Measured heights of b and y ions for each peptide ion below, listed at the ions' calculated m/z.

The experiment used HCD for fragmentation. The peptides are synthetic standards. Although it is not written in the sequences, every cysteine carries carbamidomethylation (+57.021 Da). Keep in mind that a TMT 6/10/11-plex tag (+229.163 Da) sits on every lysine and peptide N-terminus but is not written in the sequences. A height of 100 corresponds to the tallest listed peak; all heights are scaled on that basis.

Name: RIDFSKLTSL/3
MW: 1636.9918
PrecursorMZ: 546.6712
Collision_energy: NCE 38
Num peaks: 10
132.102 13 y1
193.639 3 b1^2
219.134 16 y2
307.695 100 b3^2
424.745 6 b5^2
603.374 10 b6^2
659.916 7 b7^2
710.440 7 b8^2
877.556 5 y6
1024.624 15 y7

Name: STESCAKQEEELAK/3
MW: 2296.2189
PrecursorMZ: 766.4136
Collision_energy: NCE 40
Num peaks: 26
317.202 46 b1
376.276 100 y1
418.250 25 b2
447.313 77 y2
547.292 63 b3
560.397 66 y3
611.829 46 b7^2
634.325 27 b4
675.858 26 b8^2
689.440 37 y4
716.924 13 y8^2
740.379 35 b9^2
752.443 15 y9^2
794.355 38 b5
804.901 42 b10^2
818.482 39 y5
832.458 8 y10^2
865.392 27 b6
869.422 88 b11^2
875.974 24 y11^2
925.964 23 b12^2
940.495 10 y12^2
947.525 48 y6
961.482 19 b13^2
991.019 9 y13^2
1075.583 33 y7

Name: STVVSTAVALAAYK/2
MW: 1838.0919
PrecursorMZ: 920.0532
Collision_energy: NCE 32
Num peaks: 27
317.202 29 b1
376.276 86 y1
418.250 43 b2
517.318 96 b3
518.324 21 y8^2
539.339 60 y2
610.376 61 y3
616.387 100 b4
681.413 65 y4
703.419 41 b5
794.497 42 y5
804.466 29 b6
865.534 73 y6
875.504 73 b7
964.603 40 y7
974.572 66 b8
1035.640 31 y8
1045.609 58 b9
1136.688 23 y9
1158.693 37 b10
1223.720 62 y10
1229.730 28 b11
1300.767 18 b12
1322.788 37 y11
1421.857 10 y12
1463.831 8 b13
1522.904 10 y13

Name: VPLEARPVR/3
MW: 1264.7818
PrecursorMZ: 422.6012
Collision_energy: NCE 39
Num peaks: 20
175.119 30 y1
186.124 6 y3^2
264.174 2 y4^2
274.187 3 y2
299.693 100 y5^2
329.239 87 b1
364.214 1 y6^2
371.240 40 y3
420.756 2 y7^2
426.291 5 b2
448.282 8 b6^2
469.283 66 y8^2
496.808 1 b7^2
539.375 20 b3
546.342 3 b8^2
598.378 2 y5
668.418 15 b4
727.421 2 y6
739.455 1 b5
937.558 3 y8

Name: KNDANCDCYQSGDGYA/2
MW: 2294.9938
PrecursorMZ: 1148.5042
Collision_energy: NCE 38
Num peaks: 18
253.118 10 y2
569.220 5 y6
587.428 34 b1
701.471 15 b2
718.837 100 b8^2
800.368 47 b9^2
816.498 97 b3
864.398 59 b10^2
887.535 15 b4
907.914 8 b11^2
936.424 5 b12^2
993.938 31 b13^2
1001.578 31 b5
1022.449 15 b14^2
1161.609 5 b6
1276.636 42 b7
1436.666 10 b8
1599.730 7 b9

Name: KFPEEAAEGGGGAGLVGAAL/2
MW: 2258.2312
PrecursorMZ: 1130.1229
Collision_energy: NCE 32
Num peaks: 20
203.139 3 y2
430.266 2 y5
587.428 8 b1
734.497 10 b2
737.901 4 b10^2
766.411 8 b11^2
794.922 20 b12^2
830.441 38 b13^2
858.951 100 b14^2
915.494 65 b15^2
960.592 4 b4
965.028 37 b16^2
993.538 26 b17^2
1029.057 20 b18^2
1064.576 10 b19^2
1089.635 4 b5
1160.672 4 b6
1231.709 5 b7
1360.751 5 b8
1474.794 3 b10

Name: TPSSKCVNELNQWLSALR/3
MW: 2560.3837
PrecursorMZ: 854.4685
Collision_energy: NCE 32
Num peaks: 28
175.119 40 y1
288.203 8 y2
331.218 100 b1
359.240 8 y3
446.272 15 y4
480.300 15 b5^2
515.303 5 b3
559.356 14 y5
560.315 16 b6^2
609.849 30 b7^2
666.871 26 b8^2
731.392 60 b9^2
745.436 18 y6
787.934 37 b10^2
844.956 25 b11^2
873.494 14 y7
908.985 45 b12^2
980.535 5 y14^2
987.537 18 y8
1002.025 12 b13^2
1058.567 7 b14^2
1100.621 15 y9
1102.083 8 b15^2
1116.094 85 y17^2
1137.601 5 b16^2
1194.143 12 b17^2
1229.664 7 y10
1343.707 11 y11

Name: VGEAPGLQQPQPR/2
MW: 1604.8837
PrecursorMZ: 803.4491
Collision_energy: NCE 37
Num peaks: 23
175.119 7 y1
272.172 22 y2
329.239 44 b1
386.260 21 b2
400.230 2 y3
497.283 36 y4
510.783 3 y9^2
515.303 100 b3
586.340 72 b4
625.342 10 y5
683.393 4 b5
740.414 29 b6
753.400 10 y6
853.498 27 b7
866.484 4 y7
923.506 9 y8
981.557 27 b8
1020.559 76 y9
1091.596 50 y10
1109.615 23 b9
1220.638 10 y11
1277.660 60 y12
1334.727 5 b11

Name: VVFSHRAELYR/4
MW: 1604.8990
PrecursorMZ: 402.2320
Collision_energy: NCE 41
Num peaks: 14
175.119 29 y1
315.507 2 y7^3
329.239 100 b1
338.182 8 y2
404.227 6 y6^2
428.307 43 b2
451.266 10 y3
472.757 9 y7^2
516.273 15 y8^2
575.375 5 b3
580.309 5 y4
589.807 4 y9^2
651.346 19 y5
662.407 1 b4

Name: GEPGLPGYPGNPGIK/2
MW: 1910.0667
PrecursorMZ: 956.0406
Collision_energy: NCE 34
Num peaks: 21
287.192 10 b1
376.276 75 y1
416.234 93 b2
456.279 4 y7^2
489.360 10 y2
513.287 6 b3
570.308 34 b4
614.848 13 y10^2
643.434 100 y4
683.393 97 b5
748.427 9 y13^2
757.477 8 y5
814.498 3 y6
837.467 13 b7
911.551 94 y7
1000.530 46 b8
1131.636 5 y9
1228.689 67 y10
1268.647 20 b11
1495.847 20 y13
1535.806 4 b14